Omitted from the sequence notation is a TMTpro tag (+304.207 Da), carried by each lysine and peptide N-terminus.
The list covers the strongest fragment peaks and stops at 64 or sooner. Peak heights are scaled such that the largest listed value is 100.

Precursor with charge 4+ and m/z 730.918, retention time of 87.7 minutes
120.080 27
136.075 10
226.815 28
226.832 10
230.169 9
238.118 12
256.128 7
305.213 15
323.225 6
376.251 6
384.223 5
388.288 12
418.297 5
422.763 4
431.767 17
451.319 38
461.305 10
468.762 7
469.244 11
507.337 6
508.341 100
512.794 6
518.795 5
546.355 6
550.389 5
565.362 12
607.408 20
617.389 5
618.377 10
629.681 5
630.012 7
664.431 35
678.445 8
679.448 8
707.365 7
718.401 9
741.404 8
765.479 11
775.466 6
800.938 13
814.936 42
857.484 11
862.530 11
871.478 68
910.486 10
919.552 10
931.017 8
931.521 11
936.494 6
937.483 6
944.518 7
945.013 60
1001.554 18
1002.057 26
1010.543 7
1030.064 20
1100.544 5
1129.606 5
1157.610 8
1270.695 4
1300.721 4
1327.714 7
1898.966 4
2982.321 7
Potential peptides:
- AGLADPNRPIGS[Formyl]FLFLGPTGVGK | 80%
Peak labels:
120.080: immonium F
238.118: int GPT-H2O
256.128: int GPT
305.213: tag ion
376.251: b1
422.763: y6-H2O++
431.767: y6++
451.319: y1
508.341: y2
546.355: b3
607.408: y3
617.389: b4
664.431: y4
741.404: b12++
765.479: y5
814.936: b13++
862.530: y6
871.478: b14++
919.552: y7
936.494: b15-NH3++
945.013: b15++
1001.554: b16++
1002.057: b16++ M+1
1030.064: b17++

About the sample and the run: Digestion: trypsin. Spectrometer: Orbitrap Fusion Lumos.